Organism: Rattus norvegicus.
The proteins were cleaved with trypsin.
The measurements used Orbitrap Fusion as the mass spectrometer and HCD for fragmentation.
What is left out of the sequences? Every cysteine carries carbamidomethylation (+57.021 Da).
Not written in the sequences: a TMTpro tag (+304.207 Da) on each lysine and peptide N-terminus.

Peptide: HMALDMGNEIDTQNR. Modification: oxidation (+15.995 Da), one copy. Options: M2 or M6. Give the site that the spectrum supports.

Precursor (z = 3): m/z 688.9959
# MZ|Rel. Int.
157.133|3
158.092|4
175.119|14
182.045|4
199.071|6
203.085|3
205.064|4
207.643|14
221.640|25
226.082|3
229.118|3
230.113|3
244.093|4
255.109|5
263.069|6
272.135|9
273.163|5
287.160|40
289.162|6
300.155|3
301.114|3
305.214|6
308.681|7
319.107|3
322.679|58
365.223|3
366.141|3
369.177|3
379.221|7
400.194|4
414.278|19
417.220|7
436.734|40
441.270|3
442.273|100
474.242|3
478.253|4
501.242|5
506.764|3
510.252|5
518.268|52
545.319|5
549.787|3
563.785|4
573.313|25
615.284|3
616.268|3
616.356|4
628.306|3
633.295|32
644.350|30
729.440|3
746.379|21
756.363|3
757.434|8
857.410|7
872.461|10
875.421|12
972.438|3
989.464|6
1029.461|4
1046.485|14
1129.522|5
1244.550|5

Answer: M6 (HMALDM[+15.9949]GNEIDTQNR). The observation of b2++ at 287.160, b3++ at 322.679 and b5++ at 436.734 is consistent with M6 and inconsistent with M2.

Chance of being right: 0.99
Labelled peaks: 158.092 y1-NH3, 175.119 y1, 203.085 internal-MA, 205.064 internal-M[+15.9949]G, 221.640 b1++, 226.082 internal-NE-H2O, 229.118 internal-LD, 230.113 internal-TQ, 244.093 internal-NE, 263.069 internal-DM[+15.9949], 272.135 y2-NH3, 287.160 b2++, 289.162 y2, 300.155 internal-ALD, 301.114 internal-GNE, 305.214 whole tag, 319.107 internal-M[+15.9949]GN, 322.679 b3++, 379.221 b4++, 400.194 y3-NH3, 414.278 a1, 417.220 y3, 436.734 b5++, 442.273 b1, 501.242 y4-NH3, 510.252 b6++, 518.268 y4, 545.319 a2, 573.313 b2, 615.284 y5-H2O, 616.268 y5-NH3, 616.356 a3, 633.295 y5, 644.350 b3, 729.440 a4, 746.379 y6, 757.434 b4, 857.410 y7-H2O, 872.461 b5, 875.421 y7, 972.438 y8-NH3, 989.464 y8, 1029.461 y9-NH3, 1046.485 y9, 1129.522 y10-CH4SO, 1244.550 y11-CH4SO